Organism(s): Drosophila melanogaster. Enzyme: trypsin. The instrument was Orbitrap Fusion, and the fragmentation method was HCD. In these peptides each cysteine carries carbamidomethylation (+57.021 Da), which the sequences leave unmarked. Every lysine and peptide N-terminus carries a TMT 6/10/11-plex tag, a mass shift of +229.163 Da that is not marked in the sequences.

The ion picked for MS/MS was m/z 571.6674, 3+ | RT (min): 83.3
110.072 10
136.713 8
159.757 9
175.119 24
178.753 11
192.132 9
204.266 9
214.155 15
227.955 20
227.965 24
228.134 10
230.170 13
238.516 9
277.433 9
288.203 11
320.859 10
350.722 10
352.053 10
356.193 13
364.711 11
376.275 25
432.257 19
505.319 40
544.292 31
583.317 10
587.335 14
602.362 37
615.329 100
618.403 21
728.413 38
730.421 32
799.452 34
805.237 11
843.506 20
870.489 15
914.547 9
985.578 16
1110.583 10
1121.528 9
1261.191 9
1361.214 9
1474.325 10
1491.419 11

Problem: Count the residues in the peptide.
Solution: It has 15 residues.

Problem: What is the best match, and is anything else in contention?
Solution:
1. AENALAALQGIGSIR (99%)

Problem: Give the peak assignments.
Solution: 615.329: b4; 728.413: b5; 602.362: y6; 799.452: b6; 730.421: y7; 544.292: b3; 175.119: y1; 843.506: y8; 432.257: y4; 985.578: y10; 870.489: b7; 587.335: a4; 230.170: cleaved tag; 356.193: QGIG internal; 288.203: y2; 228.134: GIG internal; 914.547: y9

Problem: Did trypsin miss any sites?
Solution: None.